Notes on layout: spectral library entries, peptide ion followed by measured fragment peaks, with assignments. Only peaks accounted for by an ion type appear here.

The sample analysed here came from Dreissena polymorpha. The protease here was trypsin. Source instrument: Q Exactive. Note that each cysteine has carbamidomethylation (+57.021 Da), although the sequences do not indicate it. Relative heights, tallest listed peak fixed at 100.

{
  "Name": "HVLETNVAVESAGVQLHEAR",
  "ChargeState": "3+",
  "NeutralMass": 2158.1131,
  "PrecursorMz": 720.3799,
  "peaks": [[1367.71, 29, "y13 13C"], [1366.70, 29, "y13"], [1295.67, 49, "y12"], [1196.60, 81, "y11"], [1178.58, 13, "y11-18"], [1067.56, 84, "y10"], [980.53, 55, "y9"], [963.52, 13, "b9"], [909.49, 100, "y8"], [864.46, 89, "b8"], [852.46, 30, "y7"], [793.42, 58, "b7"], [753.39, 52, "y6"], [694.35, 96, "b6"], [625.34, 22, "y5"], [562.29, 9, "b5-18"], [512.26, 44, "y4"], [482.27, 14, "b9^2"], [479.26, 23, "b4"], [432.73, 32, "b8^2"], [397.22, 46, "b7^2"], [375.20, 10, "y3"], [347.68, 9, "b6^2"], [332.21, 20, "b3-18"], [246.16, 28, "y2"], [237.13, 45, "b2"], [231.10, 9, "int. ET"], [229.12, 8, "int. VE"], [216.10, 27, "int. TN"], [213.09, 9, "int. ET-18"], [209.14, 76, "a2"], [201.12, 10, "int. VE-28"], [175.12, 55, "y1"], [171.11, 10, "int. VA"]]
}
Confidence: 99%

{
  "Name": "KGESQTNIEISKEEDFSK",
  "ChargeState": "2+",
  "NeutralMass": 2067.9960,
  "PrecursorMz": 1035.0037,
  "peaks": [[1940.91, 14, "y17"], [1688.81, 20, "b15"], [1539.74, 51, "y13"], [1438.69, 20, "y12"], [1324.65, 40, "y11"], [1211.59, 66, "y10"], [1193.57, 16, "y10-18"], [1100.55, 67, "b10"], [1082.54, 48, "y9"], [1026.00, 100, "precursor-18^2"], [987.47, 63, "b9"], [969.46, 96, "y8"], [961.94, 30, "b17^2"], [882.42, 20, "y7"], [858.42, 68, "b8"], [844.89, 21, "b15^2"], [787.40, 12, "b14^2"], [754.33, 45, "y6"], [745.35, 18, "b7"], [736.32, 19, "y6-18"], [631.30, 17, "b6"], [625.28, 36, "y5"], [496.24, 44, "y4"], [381.21, 79, "y3"], [315.17, 16, "b3"], [234.14, 22, "y2"], [216.14, 17, "y2-18"]]
}
Confidence: 99%

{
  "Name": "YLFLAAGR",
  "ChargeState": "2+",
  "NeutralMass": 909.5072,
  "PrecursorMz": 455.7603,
  "peaks": [[747.45, 7, "y7"], [634.37, 67, "y6"], [617.34, 2, "y6-17"], [487.30, 28, "y5"], [374.21, 30, "y4"], [357.19, 2, "y4-17"], [332.20, 6, "int. FLA"], [303.18, 8, "y3"], [286.15, 6, "y3-17"], [277.15, 20, "b2"], [261.16, 14, "int. LF"], [249.16, 68, "a2"], [233.16, 31, "int. LF-28"], [232.14, 2, "y2"], [215.11, 5, "y2-17"], [185.13, 2, "int. LA"], [175.12, 15, "y1"], [158.09, 5, "y1-17"], [157.13, 1, "int. LA-28"], [136.08, 100, "immonium Y"], [120.08, 55, "immonium F"], [112.09, 2, "immonium R-17"], [86.10, 90, "immonium L/I"]]
}
Confidence: 99%

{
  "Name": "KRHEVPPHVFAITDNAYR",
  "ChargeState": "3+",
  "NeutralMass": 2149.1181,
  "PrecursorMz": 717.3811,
  "peaks": [[1403.71, 9, "y12"], [1306.65, 9, "y11"], [1169.60, 42, "y10"], [1070.52, 100, "y9"], [981.54, 10, "b8"], [923.46, 40, "y8"], [852.43, 27, "y7"], [750.88, 11, "y13^2"], [747.43, 4, "b6"], [739.34, 27, "y6"], [650.37, 43, "b5"], [649.86, 14, "b11^2"], [649.35, 3, "int. PPHVFA"], [638.29, 7, "y5"], [622.38, 12, "a5"], [614.34, 14, "b10^2"], [551.31, 12, "b4"], [540.81, 33, "b9^2"], [523.26, 27, "y4"], [506.24, 3, "y4-17"], [491.27, 80, "b8^2"], [422.74, 17, "b7^2"], [374.22, 28, "b6^2"], [332.17, 4, "int. PPH"], [235.12, 9, "int. PH"], [195.11, 3, "int. PP"], [175.12, 19, "y1"]]
}
Confidence: 99%

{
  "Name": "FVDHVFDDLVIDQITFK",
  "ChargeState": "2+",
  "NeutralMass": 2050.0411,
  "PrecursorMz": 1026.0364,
  "peaks": [[1552.82, 28, "y13"], [1543.74, 19, "b13"], [1453.76, 85, "y12"], [1415.67, 23, "b12"], [1306.69, 24, "y11"], [1300.64, 26, "b11"], [1191.66, 17, "y10"], [1187.58, 77, "b10"], [1169.58, 26, "b10-18"], [1088.51, 58, "b9"], [1076.63, 15, "y9"], [975.42, 36, "b8"], [963.56, 16, "y8"], [864.49, 30, "y7"], [860.40, 18, "b7"], [751.41, 34, "y6"], [745.37, 23, "b6"], [636.37, 37, "y5"], [619.34, 17, "y5-17"], [598.30, 73, "b5"], [570.30, 59, "a5"], [508.32, 21, "y4"], [499.23, 100, "b4"], [471.24, 70, "a4"], [395.23, 60, "y3"], [357.18, 23, "int. IDQ"], [352.16, 40, "int. VDH"], [294.18, 36, "y2"], [253.09, 44, "int. DH"], [244.09, 16, "int. DQ"], [237.14, 19, "int. HV"], [225.10, 24, "int. DH-28"], [219.15, 15, "a2"], [209.14, 18, "int. HV-28"], [147.11, 37, "y1"]]
}
Confidence: 90%